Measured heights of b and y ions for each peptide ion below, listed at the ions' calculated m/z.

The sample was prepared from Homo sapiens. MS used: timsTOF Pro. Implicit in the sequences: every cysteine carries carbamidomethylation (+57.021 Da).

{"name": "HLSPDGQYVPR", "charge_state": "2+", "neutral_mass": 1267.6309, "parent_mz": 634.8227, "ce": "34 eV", "mz": [251.15,272.17,338.18,371.24,435.24,534.30,550.26,662.36,719.38,735.34,834.41,898.41,931.46,997.47,1018.50,1094.53,1131.58], "intensity": [0.82,0.16,0.37,0.24,0.14,0.08,0.16,0.12,0.89,0.23,0.36,0.09,0.88,0.09,1.00,0.03,0.35], "ann": ["b2","y2","b3","y3","b4","y4","b5","y5","y6","b7","y7","b8","y8","b9","y9","b10","y10"]}

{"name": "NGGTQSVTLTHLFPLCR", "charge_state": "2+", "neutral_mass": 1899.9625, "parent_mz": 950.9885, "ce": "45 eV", "mz": [330.14,335.15,458.20,545.23,545.29,644.30,692.35,745.35,805.44,858.43,942.50,959.48,1043.55,1156.63,1209.62,1257.68,1356.69,1443.78,1566.83,1571.84], "intensity": [0.37,0.99,0.73,0.65,0.72,0.58,1.00,0.28,0.37,0.42,0.90,0.13,0.32,0.14,0.63,0.71,0.36,0.27,0.13,0.59], "ann": ["b4","y2","b5","b6","y4","b7","y5","b8","y6","b9","y7","b10","y8","y9","b12","y10","b13","y12","b15","y13"]}

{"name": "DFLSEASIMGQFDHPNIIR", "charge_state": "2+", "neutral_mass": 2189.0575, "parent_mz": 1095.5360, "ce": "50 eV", "mz": [263.10,376.19,401.29,463.22,515.33,592.26,612.38,663.30,749.44,750.33,863.41,864.47,1011.54,1139.60,1196.62,1327.66,1578.69], "intensity": [0.47,0.48,0.38,0.59,0.62,0.30,1.00,0.24,0.63,0.69,0.23,0.45,0.20,0.23,0.23,0.50,0.23], "ann": ["b2","b3","y3","b4","y4","b5","y5","b6","y6","b7","b8","y7","y8","y9","y10","y11","b14"]}

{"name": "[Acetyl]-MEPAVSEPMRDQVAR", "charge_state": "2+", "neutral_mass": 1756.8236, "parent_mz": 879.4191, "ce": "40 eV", "mz": [400.15,471.19,473.28,570.26,588.31,1188.58,1413.61], "intensity": [0.54,1.00,0.56,0.59,0.82,0.11,0.26], "ann": ["b3","b4","y4","b5","y5","y10","b12"]}